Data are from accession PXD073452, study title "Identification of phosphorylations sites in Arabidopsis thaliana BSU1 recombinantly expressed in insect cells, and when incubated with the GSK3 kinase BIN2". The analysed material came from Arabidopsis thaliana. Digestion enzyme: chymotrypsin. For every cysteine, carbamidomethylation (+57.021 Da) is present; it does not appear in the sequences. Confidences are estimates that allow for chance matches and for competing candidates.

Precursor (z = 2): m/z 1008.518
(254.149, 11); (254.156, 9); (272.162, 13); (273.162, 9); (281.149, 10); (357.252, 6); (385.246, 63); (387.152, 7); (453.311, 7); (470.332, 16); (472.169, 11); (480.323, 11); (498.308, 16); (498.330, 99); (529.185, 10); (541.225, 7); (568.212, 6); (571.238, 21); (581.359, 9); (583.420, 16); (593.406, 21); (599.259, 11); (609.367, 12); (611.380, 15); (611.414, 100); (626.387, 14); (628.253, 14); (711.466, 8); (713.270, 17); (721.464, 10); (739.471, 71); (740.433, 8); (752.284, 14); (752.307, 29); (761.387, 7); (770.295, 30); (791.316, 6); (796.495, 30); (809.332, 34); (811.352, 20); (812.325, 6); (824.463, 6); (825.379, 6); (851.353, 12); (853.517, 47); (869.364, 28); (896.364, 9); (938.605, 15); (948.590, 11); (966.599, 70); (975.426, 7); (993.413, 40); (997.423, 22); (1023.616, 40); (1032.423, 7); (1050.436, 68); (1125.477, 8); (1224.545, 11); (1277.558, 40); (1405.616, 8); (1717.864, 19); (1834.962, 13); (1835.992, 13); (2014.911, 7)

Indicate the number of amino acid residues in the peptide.
It contains 21 residues.

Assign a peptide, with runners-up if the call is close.
GTLILIQGGIGPSGPSDGDVY (99%)

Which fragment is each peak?
- 281.149: y2
- 752.307: y7
- 809.332: y8
- 896.364: y9
- 993.413: y10
- 1050.436: y11
- 1277.558: y14
- 1405.616: y15
- 272.162: b3
- 385.246: b4
- 498.330: b5
- 611.414: b6
- 739.471: b7
- 796.495: b8
- 853.517: b9
- 966.599: b10
- 1023.616: b11
- 1834.962: b20
- 791.316: y8-18
- 1032.423: y11-18
- 254.149: b3-18
- 480.323: b5-18
- 593.406: b6-18
- 721.464: b7-18
- 948.590: b10-18
- 1717.864: b19-18
- 357.252: a4
- 470.332: a5
- 583.420: a6
- 938.605: a10
- 387.152: DGDV internal
- 472.169: PSDGD internal
- 541.225: PSGPSD internal
- 571.238: PSDGDV internal

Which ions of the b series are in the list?
b3, b4, b5, b6, b7, b8, b9, b10, b11 and b20.